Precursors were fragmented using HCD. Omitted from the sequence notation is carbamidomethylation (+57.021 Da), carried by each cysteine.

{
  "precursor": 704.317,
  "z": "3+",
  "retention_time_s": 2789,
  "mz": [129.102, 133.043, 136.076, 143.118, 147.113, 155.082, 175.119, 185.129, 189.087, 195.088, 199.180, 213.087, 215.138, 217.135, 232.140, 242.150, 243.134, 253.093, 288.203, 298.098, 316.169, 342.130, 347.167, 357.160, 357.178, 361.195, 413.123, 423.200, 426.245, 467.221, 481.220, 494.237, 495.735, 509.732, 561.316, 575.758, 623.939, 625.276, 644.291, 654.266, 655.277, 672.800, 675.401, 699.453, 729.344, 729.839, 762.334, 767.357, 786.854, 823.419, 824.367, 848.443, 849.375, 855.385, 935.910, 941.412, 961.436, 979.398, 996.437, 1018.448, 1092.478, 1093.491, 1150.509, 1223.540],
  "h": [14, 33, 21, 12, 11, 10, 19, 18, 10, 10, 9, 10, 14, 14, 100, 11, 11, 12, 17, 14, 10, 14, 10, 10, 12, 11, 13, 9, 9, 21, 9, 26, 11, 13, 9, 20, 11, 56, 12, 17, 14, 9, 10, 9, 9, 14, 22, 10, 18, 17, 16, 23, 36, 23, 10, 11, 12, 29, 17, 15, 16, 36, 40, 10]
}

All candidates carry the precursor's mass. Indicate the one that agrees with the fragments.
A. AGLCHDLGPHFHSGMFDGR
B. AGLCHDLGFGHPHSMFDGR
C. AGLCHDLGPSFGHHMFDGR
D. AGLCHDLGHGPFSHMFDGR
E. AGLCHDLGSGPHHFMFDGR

Candidate D. Matched b and y ions: 14 for A, 15 for B, 15 for C, 24 for D and 14 for E.

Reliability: very strong, 99%
Marked peaks:
175.119  y1
232.140  y2
347.167  y3
494.237  y4
625.276  y5
762.334  y6
849.375  y7
996.437  y8
1093.491  y9
1150.509  y10
575.758  y10++
644.291  y11++
672.800  y12++
729.344  y13++
786.854  y14++
855.385  y15++
623.939  y16+++
242.150  b3
654.266  b6
767.357  b7
824.367  b8
961.436  b9
481.220  b9++
1018.448  b10
509.732  b10++
979.398  y8-NH3
155.082  internal-GP
195.088  internal-GH
253.093  internal-HD
298.098  internal-CH
413.123  internal-CHD
423.200  internal-HDLG
133.043  imm. C(cam)
729.839  y13++ iso1